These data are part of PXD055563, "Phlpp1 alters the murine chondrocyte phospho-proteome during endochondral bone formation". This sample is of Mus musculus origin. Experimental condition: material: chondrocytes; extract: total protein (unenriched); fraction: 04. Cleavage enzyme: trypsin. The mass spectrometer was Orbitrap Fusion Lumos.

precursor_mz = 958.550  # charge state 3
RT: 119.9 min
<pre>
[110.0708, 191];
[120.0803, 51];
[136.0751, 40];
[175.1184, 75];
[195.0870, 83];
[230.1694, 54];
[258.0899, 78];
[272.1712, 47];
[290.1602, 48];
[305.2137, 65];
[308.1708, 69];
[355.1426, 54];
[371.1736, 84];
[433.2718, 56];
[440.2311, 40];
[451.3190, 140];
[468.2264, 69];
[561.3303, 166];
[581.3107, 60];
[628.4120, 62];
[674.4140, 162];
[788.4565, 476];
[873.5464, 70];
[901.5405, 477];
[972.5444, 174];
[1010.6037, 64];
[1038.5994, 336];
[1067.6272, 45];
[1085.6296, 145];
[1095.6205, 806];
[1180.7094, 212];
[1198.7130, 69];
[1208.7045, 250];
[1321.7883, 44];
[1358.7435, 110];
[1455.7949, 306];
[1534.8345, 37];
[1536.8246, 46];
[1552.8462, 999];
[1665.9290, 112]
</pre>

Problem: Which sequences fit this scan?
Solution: (tmtpro)-QQLNIHGLLPPC(cam)IISQELQVLR
Probability correct: 99%

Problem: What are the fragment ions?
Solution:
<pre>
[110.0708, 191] imm(H);
[120.0803, 51] ?;
[136.0751, 40] ?;
[175.1184, 75] y1;
[195.0870, 83] internal HG;
[230.1694, 54] ?;
[258.0899, 78] internal PC(cam);
[272.1712, 47] ?;
[290.1602, 48] ?;
[305.2137, 65] tag ion;
[308.1708, 69] internal IHG;
[355.1426, 54] internal PPC(cam);
[371.1736, 84] internal PC(cam)I;
[433.2718, 56] b1;
[440.2311, 40] ?;
[451.3190, 140] ?;
[468.2264, 69] internal LPPC(cam);
[561.3303, 166] b2;
[581.3107, 60] internal PPC(cam)II;
[628.4120, 62] y5;
[674.4140, 162] b3;
[788.4565, 476] b4;
[873.5464, 70] a5;
[901.5405, 477] b5;
[972.5444, 174] y8;
[1010.6037, 64] a6;
[1038.5994, 336] b6;
[1067.6272, 45] y9-H2O;
[1085.6296, 145] y9;
[1095.6205, 806] b7;
[1180.7094, 212] y10-H2O;
[1198.7130, 69] y10;
[1208.7045, 250] b8;
[1321.7883, 44] b9;
[1358.7435, 110] y11;
[1455.7949, 306] y12;
[1534.8345, 37] y13-H2O;
[1536.8246, 46] ?;
[1552.8462, 999] y13;
[1665.9290, 112] y14
</pre>

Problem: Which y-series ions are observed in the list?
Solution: y1, y5, y8, y9, y10, y11, y12, y13 and y14.

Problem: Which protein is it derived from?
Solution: NADP-dependent malic enzyme (Me1, P06801), residues 36 to 57.

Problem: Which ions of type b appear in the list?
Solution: b1, b2, b3, b4, b5, b6, b7, b8 and b9.